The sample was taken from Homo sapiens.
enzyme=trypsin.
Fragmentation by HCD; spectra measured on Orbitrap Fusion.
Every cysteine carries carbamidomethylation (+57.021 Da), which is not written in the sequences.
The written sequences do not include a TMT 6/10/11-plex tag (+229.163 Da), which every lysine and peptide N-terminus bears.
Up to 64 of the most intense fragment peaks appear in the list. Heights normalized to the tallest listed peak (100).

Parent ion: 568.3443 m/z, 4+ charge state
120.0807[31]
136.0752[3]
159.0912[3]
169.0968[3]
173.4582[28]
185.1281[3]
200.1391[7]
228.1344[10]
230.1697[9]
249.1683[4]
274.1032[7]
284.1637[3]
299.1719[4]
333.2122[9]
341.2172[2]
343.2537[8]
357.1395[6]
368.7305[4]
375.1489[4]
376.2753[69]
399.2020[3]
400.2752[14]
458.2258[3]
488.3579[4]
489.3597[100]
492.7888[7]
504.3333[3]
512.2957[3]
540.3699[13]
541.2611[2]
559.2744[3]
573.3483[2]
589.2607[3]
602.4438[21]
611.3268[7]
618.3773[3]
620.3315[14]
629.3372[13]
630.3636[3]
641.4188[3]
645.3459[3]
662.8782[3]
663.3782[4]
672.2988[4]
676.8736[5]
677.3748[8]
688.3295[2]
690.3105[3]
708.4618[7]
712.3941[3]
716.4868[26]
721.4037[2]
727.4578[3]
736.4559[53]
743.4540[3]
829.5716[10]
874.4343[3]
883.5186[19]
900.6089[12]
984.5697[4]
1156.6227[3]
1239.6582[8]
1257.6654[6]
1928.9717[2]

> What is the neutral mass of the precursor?
In daltons, 2269.348, from (m/z − 1.00728) × 4.

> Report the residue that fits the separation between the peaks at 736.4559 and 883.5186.
The observed gap, 147.0627, agrees with the residue mass of phenylalanine (F), 147.0684.

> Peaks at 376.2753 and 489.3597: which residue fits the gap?
With a residue mass of 113.0841, leucine or isoleucine (L/I) matches the gap of 113.0844.

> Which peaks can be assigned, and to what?
376.28 -> y1, 489.36 -> y2, 602.44 -> y3, 716.49 -> y4, 829.57 -> y5, 900.61 -> y6, 343.25 -> b1, 400.28 -> b2, 736.46 -> b6, 883.52 -> b7, 984.57 -> b8, 1156.62 -> b10, 1257.67 -> b11, 1239.66 -> b11-H2O, 708.46 -> a6, 169.10 -> internal PA, 185.13 -> internal IA, 200.14 -> internal LN-CO, 228.13 -> internal LN, 274.10 -> internal TGD, 299.17 -> internal ALN, 341.22 -> internal LNI, 375.15 -> internal TGDT, 589.26 -> internal PAFTGD, 120.08 -> imm(F), 230.17 -> tag ion

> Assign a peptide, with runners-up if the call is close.
IGPAPAFTGDTIALNIIK
Confidence: almost certain, 99%

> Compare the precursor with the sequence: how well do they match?
Calculation gives m/z 568.3436, hence an error of +1.3 ppm.

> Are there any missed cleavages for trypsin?
No.

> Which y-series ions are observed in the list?
y1, y2, y3, y4, y5 and y6.

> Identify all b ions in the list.
b1, b2, b6, b7, b8, b10 and b11.